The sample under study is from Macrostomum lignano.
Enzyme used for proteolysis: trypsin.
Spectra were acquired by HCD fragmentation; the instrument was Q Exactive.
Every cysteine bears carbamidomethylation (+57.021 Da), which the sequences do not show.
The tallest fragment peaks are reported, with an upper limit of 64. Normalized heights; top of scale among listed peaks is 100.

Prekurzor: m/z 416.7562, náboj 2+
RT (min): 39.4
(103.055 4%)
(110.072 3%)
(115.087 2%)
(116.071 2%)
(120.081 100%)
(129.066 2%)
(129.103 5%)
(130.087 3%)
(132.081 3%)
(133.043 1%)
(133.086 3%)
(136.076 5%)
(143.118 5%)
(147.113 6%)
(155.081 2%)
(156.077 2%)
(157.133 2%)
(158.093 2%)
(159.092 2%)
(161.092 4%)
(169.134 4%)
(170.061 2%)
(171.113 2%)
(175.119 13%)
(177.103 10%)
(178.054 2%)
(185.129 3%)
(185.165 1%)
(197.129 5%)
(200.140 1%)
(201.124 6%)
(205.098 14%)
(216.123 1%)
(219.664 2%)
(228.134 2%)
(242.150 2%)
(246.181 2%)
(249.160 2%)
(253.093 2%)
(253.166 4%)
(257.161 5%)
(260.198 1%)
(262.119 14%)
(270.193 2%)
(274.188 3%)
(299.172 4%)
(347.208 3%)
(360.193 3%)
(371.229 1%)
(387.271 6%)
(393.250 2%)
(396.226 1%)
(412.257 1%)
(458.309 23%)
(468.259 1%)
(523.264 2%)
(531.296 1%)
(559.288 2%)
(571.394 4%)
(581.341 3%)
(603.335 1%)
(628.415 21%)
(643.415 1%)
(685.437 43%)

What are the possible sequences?
FGGLAIVR, probability 99%

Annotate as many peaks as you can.
120.08 Imm-F | 143.12 internal GL-CO | 157.13 internal LA-CO | 158.09 y1-NH3 | 171.11 internal GL | 175.12 y1 | 177.10 a2 | 185.13 internal LA | 205.10 b2 | 228.13 internal GGL | 242.15 internal GLA | 257.16 y2-NH3 | 262.12 b3 | 274.19 y2 | 299.17 internal GGLA | 387.27 y3 | 458.31 y4 | 571.39 y5 | 628.42 y6 | 685.44 y7